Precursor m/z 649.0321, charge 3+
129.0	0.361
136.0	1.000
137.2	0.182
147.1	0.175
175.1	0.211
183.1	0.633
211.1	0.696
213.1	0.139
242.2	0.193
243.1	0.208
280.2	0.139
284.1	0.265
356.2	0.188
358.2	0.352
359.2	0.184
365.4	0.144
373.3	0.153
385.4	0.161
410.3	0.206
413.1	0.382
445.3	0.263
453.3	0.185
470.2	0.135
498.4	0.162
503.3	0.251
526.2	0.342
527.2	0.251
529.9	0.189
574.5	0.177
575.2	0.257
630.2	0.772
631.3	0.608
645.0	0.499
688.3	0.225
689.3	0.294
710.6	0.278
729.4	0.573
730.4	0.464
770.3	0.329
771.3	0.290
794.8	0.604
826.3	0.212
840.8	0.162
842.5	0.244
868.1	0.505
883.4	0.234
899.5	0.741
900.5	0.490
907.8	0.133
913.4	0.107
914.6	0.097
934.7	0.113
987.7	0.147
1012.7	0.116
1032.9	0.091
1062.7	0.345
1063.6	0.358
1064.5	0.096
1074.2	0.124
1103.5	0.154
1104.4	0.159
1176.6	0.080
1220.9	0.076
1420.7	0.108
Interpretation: PLFPADELYGIVGANLKK, probability 0.99
Molecular formula: C92H145N21O25
Matched intensity: 51%
Neutral mass: 1944.074 Da
Peptide ends: one end was not made by the enzyme
Residues whose order the peaks leave open: P1-L2, P4-A5, D6-E7, G13-K17
Fragment annotation:
129.0	0.361 y1-H2O
136.0	1.000 Imm-Y
137.2	0.182 unknown
147.1	0.175 y1
175.1	0.211 unknown
183.1	0.633 a2
211.1	0.696 b2
213.1	0.139 unknown
242.2	0.193 unknown
243.1	0.208 unknown
280.2	0.139 unknown
284.1	0.265 unknown
356.2	0.188 unknown
358.2	0.352 b3
359.2	0.184 unknown
365.4	0.144 y7++
373.3	0.153 unknown
385.4	0.161 unknown
410.3	0.206 unknown
413.1	0.382 unknown
445.3	0.263 unknown
453.3	0.185 unknown
470.2	0.135 unknown
498.4	0.162 unknown
503.3	0.251 unknown
526.2	0.342 b5
527.2	0.251 unknown
529.9	0.189 y15+++
574.5	0.177 unknown
575.2	0.257 unknown
630.2	0.772 y6
631.3	0.608 unknown
645.0	0.499 unknown
688.3	0.225 unknown
689.3	0.294 unknown
710.6	0.278 y13++
729.4	0.573 y7
730.4	0.464 unknown
770.3	0.329 b7
771.3	0.290 unknown
794.8	0.604 y15++
826.3	0.212 unknown
840.8	0.162 unknown
842.5	0.244 y8
868.1	0.505 y16++
883.4	0.234 b8
899.5	0.741 y9
900.5	0.490 y9 isotope
907.8	0.133 unknown
913.4	0.107 unknown
914.6	0.097 unknown
934.7	0.113 unknown
987.7	0.147 unknown
1012.7	0.116 unknown
1032.9	0.091 unknown
1062.7	0.345 y10
1063.6	0.358 unknown
1064.5	0.096 unknown
1074.2	0.124 unknown
1103.5	0.154 b10
1104.4	0.159 unknown
1176.6	0.080 unknown
1220.9	0.076 unknown
1420.7	0.108 unknown

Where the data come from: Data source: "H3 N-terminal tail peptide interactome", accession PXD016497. The sample analysed here came from Xenopus laevis. Proteolysis was carried out with trypsin. Which instrument and fragmentation? Orbitrap Fusion and HCD. The fragment scans are low resolution (about ±0.5 m/z).